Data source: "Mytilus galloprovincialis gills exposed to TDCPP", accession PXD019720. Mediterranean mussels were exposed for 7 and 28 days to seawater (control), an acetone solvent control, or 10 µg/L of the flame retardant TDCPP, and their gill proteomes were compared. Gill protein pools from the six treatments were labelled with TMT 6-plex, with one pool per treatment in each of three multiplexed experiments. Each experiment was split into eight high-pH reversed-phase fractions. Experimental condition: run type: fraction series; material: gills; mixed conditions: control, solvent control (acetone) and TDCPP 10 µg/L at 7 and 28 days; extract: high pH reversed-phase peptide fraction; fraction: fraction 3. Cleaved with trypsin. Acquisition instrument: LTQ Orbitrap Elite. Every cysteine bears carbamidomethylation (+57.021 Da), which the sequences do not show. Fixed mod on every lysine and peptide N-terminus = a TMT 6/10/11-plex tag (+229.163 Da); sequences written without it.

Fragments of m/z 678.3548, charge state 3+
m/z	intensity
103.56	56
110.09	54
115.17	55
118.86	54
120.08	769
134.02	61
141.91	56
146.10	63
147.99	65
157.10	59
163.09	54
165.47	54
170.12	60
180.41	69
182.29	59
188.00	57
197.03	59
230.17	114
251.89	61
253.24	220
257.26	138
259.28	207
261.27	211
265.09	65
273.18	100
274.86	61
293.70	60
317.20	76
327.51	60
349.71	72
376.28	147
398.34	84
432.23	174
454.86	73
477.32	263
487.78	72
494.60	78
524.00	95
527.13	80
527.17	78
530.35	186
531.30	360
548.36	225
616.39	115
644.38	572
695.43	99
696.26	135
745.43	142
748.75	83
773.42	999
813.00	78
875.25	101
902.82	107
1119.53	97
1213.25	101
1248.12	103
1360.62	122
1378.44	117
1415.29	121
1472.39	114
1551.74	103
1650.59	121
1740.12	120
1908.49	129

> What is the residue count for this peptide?
The peptide has 14 residues.

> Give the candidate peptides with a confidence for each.
SDVLEFTDSDFATK (very strong, 99%)

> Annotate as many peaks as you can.
773.42 (b5); 120.08 (Imm-F); 644.38 (b4); 531.30 (b3); 477.32 (y2); 548.36 (y3); 530.35 (y3-H2O); 432.23 (b2); 376.28 (y1); 745.43 (a5); 616.39 (a4); 230.17 (intact tag); 695.43 (y4); 317.20 (b1)

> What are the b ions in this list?
b1, b2, b3, b4 and b5.